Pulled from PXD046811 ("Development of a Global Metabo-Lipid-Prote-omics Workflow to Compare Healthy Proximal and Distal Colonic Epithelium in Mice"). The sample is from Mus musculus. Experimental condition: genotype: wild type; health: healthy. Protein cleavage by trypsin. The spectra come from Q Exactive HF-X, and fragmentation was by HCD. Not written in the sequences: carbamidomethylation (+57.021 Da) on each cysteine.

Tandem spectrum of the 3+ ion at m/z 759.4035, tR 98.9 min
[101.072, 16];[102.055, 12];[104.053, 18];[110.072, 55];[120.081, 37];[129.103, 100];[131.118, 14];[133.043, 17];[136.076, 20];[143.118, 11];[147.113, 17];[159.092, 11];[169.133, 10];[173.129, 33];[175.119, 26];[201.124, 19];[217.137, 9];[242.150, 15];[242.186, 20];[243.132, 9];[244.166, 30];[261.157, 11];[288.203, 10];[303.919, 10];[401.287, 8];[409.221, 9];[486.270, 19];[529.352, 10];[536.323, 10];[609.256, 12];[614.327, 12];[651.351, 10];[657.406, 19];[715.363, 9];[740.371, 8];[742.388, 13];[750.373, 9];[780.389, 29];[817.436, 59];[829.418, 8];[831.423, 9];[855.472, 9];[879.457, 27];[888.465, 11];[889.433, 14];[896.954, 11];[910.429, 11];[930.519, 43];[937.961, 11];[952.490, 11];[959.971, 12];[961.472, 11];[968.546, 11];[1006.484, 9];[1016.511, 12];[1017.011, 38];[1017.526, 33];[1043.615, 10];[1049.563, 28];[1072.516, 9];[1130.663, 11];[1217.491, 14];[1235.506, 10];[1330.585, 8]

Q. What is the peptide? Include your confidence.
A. LKLEAELGNMQGLVEDFKNK (confident)

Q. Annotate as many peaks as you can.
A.
immonium Q	101.072
immonium E	102.055
immonium M	104.053
immonium F	120.081
y1-H2O	129.103
y1	147.113
b3-H2O 2+	169.133
b2	242.186
y2	261.157
y4	536.323
b11 2+	614.327
y5	651.351
y13 2+	740.371
y6	780.389
y7	879.457
y16 2+	896.954
y17 2+	961.472
b9	968.546
y9	1049.563
Looks chimeric with: ENFSHPYCLSLLCQQILR, charge 3, m/z 760.04; its peaks: y1 175.119, y2 288.203, y3 401.287, y5 657.406, y6 817.436, y7 930.519, y8 1043.615